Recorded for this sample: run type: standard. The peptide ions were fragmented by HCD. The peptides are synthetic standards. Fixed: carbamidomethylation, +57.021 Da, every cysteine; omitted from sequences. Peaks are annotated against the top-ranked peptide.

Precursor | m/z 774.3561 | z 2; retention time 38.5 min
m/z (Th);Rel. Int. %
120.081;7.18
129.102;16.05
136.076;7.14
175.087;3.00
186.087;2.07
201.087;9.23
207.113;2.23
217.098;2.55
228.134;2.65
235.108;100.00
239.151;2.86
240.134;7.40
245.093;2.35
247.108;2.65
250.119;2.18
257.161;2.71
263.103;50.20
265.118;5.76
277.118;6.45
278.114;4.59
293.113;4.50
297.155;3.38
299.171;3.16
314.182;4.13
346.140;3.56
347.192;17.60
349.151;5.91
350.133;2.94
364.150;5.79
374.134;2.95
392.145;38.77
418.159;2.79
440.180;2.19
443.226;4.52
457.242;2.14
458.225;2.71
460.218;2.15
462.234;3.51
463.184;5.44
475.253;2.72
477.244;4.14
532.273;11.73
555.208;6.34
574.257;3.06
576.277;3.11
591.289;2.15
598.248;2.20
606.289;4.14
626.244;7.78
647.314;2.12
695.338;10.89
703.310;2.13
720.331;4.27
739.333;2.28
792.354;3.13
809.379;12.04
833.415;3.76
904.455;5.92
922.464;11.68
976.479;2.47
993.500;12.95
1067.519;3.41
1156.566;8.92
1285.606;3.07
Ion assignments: 347.19: y3 +KEA, 475.25: y4 +Q, 532.27: y5 +G, 695.34: y6 +Y, 809.38: y7 +N, 922.46: y8 +L, 993.50: y9 +A, 1156.57: y10 +Y, 1285.61: y11 +E, 263.10: b2 +DF, 392.15: b3 +E, 555.21: b4 +Y, 626.24: b5 +A, 739.33: b6 +L, 201.09: y2-H2O, 457.24: y4-H2O, 458.23: y4-NH3, 792.35: y7-NH3, 904.46: y8-H2O, 976.48: y9-NH3, 245.09: b2-H2O, 374.13: b3-H2O, 235.11: a2, 364.15: a3, 598.25: a5, 186.09: GQ internal, 228.13: LN internal, 250.12: NY-CO internal, 257.16: QK internal, 265.12: EY-CO internal, 277.12: FE internal, 278.11: NY internal, 293.11: EY internal, 299.17: ALN internal, 314.18: GQK internal, 349.15: YGQ internal, 440.18: FEY internal, 443.23: GQKE internal, 462.23: YALN internal, 477.24: YGQK internal, 120.08: imm F, 136.08: imm Y
Assignment: DFEYALNYGQKEA
Probability correct: 0.99
Other possibilities: none found
Modifications: none; Share of listed intensity explained: 83%; Cleavages seen: 9 of 12; Neutral mass: 1546.698 Da